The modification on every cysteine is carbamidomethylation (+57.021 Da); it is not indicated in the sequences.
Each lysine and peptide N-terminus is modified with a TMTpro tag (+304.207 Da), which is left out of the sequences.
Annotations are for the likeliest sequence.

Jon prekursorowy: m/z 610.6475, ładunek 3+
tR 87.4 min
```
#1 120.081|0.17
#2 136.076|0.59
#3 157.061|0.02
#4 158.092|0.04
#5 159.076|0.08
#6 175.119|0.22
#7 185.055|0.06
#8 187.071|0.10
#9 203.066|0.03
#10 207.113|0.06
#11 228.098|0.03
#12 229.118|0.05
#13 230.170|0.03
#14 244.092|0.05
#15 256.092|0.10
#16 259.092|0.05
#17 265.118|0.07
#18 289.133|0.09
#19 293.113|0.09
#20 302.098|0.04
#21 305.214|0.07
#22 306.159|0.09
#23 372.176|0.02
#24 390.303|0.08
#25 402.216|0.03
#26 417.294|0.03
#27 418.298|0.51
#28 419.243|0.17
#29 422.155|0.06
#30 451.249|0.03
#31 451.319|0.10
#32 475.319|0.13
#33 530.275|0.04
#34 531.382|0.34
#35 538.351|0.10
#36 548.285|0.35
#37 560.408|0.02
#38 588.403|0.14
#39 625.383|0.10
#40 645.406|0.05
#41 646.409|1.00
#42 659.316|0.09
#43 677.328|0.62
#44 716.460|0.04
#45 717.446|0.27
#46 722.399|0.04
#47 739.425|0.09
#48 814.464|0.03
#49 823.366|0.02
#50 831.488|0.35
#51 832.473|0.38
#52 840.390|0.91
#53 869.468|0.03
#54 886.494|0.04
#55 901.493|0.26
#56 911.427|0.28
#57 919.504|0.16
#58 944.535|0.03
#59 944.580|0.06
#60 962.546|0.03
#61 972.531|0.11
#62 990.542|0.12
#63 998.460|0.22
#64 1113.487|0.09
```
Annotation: 136.08 (imm(Y)), 158.09 (y1-NH3), 159.08 (int SA), 175.12 (y1), 185.06 (int DS-H2O), 187.07 (int DA), 203.07 (int DS), 229.12 (int LD), 259.09 (int EE), 265.12 (int YE-CO), 289.13 (y2-NH3), 293.11 (int YE), 302.10 (int DAD), 305.21 (tag ion), 306.16 (y2), 372.18 (int EEL), 390.30 (a1), 402.22 (y3-NH3), 418.30 (b1), 419.24 (y3), 422.16 (int YEE), 530.28 (y4-H2O), 531.38 (b2), 548.29 (y4), 646.41 (b3), 659.32 (y5-H2O), 677.33 (y5), 717.45 (b4), 814.46 (b5-H2O), 823.37 (y6-NH3), 832.47 (b5), 840.39 (y6), 901.49 (b6-H2O), 911.43 (y7), 919.50 (b6), 962.55 (a7), 972.53 (b7-H2O), 990.54 (b7), 998.46 (y8), 1113.49 (y9)
Hits: {"LLDADSAYEELMR": "99%"}
Modified residues: only the fixed ones; Bonds covered: 12 of 12; Taxon: Rattus norvegicus; Measured neutral mass: 1828.921 Da

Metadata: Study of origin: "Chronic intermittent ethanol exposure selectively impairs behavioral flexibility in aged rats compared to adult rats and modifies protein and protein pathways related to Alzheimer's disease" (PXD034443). Source organism: Rattus norvegicus. Conditions of this sample: material: hippocampus; time: aged (70 weeks old at start); tmt mix: ethanol gavage and water gavage rats; fraction: 19. The sample was digested using trypsin. The instrument used was Q Exactive HF.